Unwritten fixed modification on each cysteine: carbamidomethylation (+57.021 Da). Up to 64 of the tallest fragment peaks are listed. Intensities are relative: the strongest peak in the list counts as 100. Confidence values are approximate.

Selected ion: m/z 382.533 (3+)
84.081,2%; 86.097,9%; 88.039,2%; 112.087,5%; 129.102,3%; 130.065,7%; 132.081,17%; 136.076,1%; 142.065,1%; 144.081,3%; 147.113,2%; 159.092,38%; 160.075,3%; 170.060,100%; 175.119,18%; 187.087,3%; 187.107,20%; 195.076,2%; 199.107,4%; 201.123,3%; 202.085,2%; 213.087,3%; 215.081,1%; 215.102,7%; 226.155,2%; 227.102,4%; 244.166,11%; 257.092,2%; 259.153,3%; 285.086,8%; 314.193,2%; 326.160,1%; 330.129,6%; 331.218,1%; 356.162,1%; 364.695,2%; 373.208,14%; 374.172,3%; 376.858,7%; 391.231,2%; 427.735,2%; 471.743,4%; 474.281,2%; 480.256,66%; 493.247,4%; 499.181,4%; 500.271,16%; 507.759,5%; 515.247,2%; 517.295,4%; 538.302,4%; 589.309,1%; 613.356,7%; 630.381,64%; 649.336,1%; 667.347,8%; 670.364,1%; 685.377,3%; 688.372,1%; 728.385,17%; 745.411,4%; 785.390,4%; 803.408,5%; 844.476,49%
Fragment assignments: y_1 +R = 175.119 | y_2 +R = 331.218 | y_3 +W = 517.295 | y_3 2+ = 259.153 | y_4 +I = 630.381 | y_5 +D = 745.411 | y_5 2+ = 373.208 | y_6 +V = 844.476 | y_7 2+ +D = 480.256 | y_2-NH3 = 314.193 | y_3-NH3 = 500.271 | y_4-NH3 = 613.356 | y_5-NH3 = 728.385 | y_5-NH3 2+ = 364.695 | y_7-NH3 2+ = 471.743 | precursor-NH3 3+ = 376.858 | int. DV-CO = 187.107 | int. DV = 215.102 | int. DVD = 330.129 | imm(L/I) = 86.097 | imm(D) = 88.039 | imm(R-NH3) = 112.087 | imm(W) = 159.092
Ranking: {"WDVDIWRR": 0.99}
Mods: none | Formula: C53H76N16O13 | Monoisotopic mass: 1144.5778 Da | Share of listed intensity explained: 60% | Backbone bonds with an ion: 7 of 7 | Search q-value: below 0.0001 | Protein: 5'-nucleotidase (SMACR_07294, A0A8S8ZNS7) | Taxon: Sordaria macrospora

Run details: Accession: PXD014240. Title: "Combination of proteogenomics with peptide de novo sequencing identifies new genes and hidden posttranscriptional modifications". The sample originates from Sordaria macrospora. Experimental condition: strain: R19027 (wild type); genotype: wild type; genome: PRJNA391581; material: mycelium; time: 7 days; medium: BMM liquid medium; method: trypsin digestion, pH 8. Proteins were cut into peptides with trypsin.